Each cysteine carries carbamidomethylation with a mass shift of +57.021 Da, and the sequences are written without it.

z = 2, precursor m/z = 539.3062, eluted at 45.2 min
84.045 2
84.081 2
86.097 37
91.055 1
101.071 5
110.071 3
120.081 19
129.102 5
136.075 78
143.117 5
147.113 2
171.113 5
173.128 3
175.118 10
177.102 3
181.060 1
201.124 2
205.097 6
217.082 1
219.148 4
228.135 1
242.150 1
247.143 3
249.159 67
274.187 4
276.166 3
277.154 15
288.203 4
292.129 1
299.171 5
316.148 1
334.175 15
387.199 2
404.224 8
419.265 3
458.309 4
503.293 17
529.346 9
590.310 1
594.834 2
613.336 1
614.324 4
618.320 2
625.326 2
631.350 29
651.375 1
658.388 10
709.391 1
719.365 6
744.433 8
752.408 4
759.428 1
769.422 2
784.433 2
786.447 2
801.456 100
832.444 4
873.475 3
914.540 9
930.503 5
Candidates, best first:
1) YLGLQVQTR (99%)
Chemical formula: C48H80N14O14; Calculated monoisotopic mass: 1076.5978 Da; Precursor mass error: +0.0 ppm; Bond coverage: 8 of 8; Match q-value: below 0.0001; Protein: DUF5926 domain-containing protein (RAM_00730, A0A9R0NQA6); Residues: 81-89; Observed mass: 1076.598 Da
Explained peaks: 84.045 -> imm(Q-NH3); 86.097 -> imm(L/I); 101.071 -> imm(Q); 136.075 -> imm(Y); 143.117 -> internal-LG-CO; 171.113 -> internal-LG; 175.118 -> y1; 228.135 -> internal-QV; 242.150 -> internal-LQ; 249.159 -> a2; 276.166 -> y2; 277.154 -> b2; 299.171 -> internal-GLQ; 334.175 -> b3; 387.199 -> y3-NH3; 404.224 -> y3; 503.293 -> y4; 613.336 -> y5-H2O; 614.324 -> y5-NH3; 631.350 -> y5; 744.433 -> y6; 784.433 -> b7-H2O; 801.456 -> y7; 914.540 -> y8
Probably co-isolated: FGSQEAGLLR/2 at m/z 539.29, with 205.097 -> b2; 288.203 -> y2; 292.129 -> b3; 458.309 -> y4; 529.346 -> y5; 658.388 -> y6; 786.447 -> y7; 873.475 -> y8; 930.503 -> y9

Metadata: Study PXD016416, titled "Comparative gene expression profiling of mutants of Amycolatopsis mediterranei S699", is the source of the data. The biological source of the sample is Amycolatopsis mediterranei S699. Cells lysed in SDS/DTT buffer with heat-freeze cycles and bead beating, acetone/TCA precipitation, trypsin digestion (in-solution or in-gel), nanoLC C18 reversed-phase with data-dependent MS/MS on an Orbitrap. Sample conditions: material: cells. The digest was prepared with trypsin. Instrument | Q Exactive.